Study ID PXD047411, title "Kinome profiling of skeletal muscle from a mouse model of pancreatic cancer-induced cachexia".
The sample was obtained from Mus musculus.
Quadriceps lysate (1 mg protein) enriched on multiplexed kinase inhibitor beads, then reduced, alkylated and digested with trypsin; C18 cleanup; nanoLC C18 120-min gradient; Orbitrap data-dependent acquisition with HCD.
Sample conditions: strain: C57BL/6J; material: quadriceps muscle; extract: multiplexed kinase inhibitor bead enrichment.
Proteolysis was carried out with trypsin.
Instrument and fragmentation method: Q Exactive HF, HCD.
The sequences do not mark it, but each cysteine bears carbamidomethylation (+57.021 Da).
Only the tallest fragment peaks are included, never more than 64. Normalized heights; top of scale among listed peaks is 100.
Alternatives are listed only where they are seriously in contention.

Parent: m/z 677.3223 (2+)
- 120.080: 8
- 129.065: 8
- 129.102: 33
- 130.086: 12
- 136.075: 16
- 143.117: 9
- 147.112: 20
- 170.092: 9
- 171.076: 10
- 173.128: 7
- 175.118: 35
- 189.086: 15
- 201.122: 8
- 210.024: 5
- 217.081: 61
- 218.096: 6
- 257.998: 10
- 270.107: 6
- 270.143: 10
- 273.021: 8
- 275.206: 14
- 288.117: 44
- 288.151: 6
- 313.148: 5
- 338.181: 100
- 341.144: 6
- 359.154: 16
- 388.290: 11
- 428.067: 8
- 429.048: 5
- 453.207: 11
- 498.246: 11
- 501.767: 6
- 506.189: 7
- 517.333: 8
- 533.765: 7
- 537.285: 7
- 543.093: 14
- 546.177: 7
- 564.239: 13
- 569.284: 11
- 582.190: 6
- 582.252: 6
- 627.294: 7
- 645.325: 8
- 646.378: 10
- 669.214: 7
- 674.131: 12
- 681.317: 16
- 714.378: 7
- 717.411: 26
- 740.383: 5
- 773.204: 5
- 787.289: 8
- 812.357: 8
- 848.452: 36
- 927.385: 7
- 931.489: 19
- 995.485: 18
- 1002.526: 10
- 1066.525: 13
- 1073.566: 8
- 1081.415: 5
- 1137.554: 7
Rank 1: TDAAM[+15.9949]MAEELKK
P(correct): 0.98
Molecular formula: C55H96N14O21S2
Calculated monoisotopic mass: 1352.6316 Da
Matched intensity: 52%
Neutral mass: 1352.630 Da
Peptide ends: one end was not made by the enzyme
Residues whose order the peaks leave open: T1-D2
Peak annotations: y1-H2O at 129.102; y1-NH3 at 130.086; y1 at 147.112; a2 at 189.086; b2 at 217.081; b3-H2O at 270.107; y2 at 275.206; b3 at 288.117; b4-H2O at 341.144; b4 at 359.154; y3 at 388.290; y8^2+ at 498.246; y9-CH4SO^2+ at 501.767; b5 at 506.189; y4 at 517.333; y9^2+ at 533.765; y10-CH4SO^2+ at 537.285; y10^2+ at 569.284; precursor-CH4SO^2+ at 645.325; y5 at 646.378; y6 at 717.411; y7 at 848.452; y8-CH4SO at 931.489; y8 at 995.485; y9-CH4SO at 1002.526; y9 at 1066.525; y10-CH4SO at 1073.566; y10 at 1137.554